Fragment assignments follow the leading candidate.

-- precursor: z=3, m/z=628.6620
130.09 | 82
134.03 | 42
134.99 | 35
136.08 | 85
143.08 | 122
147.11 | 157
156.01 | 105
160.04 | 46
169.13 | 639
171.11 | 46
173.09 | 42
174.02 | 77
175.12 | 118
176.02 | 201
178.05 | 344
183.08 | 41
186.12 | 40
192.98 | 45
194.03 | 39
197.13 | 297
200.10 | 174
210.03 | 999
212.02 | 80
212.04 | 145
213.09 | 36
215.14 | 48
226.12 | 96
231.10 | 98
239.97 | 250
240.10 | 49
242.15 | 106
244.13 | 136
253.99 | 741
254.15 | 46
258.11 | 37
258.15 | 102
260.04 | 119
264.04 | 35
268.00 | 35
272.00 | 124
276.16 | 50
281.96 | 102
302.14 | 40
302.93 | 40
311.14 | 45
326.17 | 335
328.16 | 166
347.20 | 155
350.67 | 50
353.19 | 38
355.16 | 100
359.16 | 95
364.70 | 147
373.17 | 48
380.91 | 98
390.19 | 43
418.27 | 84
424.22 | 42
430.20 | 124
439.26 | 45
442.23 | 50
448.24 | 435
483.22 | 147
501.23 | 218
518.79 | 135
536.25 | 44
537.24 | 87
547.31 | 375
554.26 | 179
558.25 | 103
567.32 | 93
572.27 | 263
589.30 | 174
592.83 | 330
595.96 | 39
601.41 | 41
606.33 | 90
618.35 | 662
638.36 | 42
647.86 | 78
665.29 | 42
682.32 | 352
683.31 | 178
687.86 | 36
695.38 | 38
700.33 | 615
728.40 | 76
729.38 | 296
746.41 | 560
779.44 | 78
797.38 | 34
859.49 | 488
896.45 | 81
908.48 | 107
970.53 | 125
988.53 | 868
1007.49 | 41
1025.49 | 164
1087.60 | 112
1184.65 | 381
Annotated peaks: 147.11 y1+ +K, 276.16 y2+ +E, 347.20 y3+ +A, 448.24 y4+ +T, 547.31 y5+ +V, 618.35 y6+ +A, 746.41 y7+ +Q, 859.49 y8+ +I, 988.53 y9+ +E, 1087.60 y10+ +V, 1184.65 y11+ +P, 592.83 y11++, 143.08 b2+ +AA, 244.13 b3+ +T, 373.17 b4+ +E, 501.23 b5+ +Q, 572.27 b6+ +A, 700.33 b7+ +Q, 797.38 b8+ +P, 896.45 b9+ +V, 1025.49 b10+ +E, 130.09 y1-NH3+, 258.15 y2-H2O+, 728.40 y7-H2O+, 729.38 y7-NH3+, 364.70 y7-H2O++, 970.53 y9-H2O+, 647.86 y12-H2O++, 226.12 b3-H2O+, 355.16 b4-H2O+, 483.22 b5-H2O+, 554.26 b6-H2O+, 682.32 b7-H2O+, 683.31 b7-NH3+, 1007.49 b10-H2O+, 169.13 int PV-CO, 171.11 int AV, 173.09 int AT, 197.13 int PV, 200.10 int QA, 213.09 int TE-H2O, 231.10 int TE, 240.10 int EQ-H2O, 242.15 int IQ, 258.11 int EQ, 302.14 int ATE, 326.17 int PVE, 328.16 int QAQ, 359.16 int TEQ, 430.20 int ATEQ, 439.26 int PVEI, 442.23 int EIQA, 567.32 int PVEIQ, 638.36 int PVEIQA
Possible peptides: {"AATEQAQPVEIQAVTAEK": "99%"}
Calculated monoisotopic mass: 1882.9636 Da | Precursor mass error: +0.3 ppm | Bonds covered: 16 of 17

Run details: The proteins were cleaved with trypsin. The measurements were made on Q Exactive.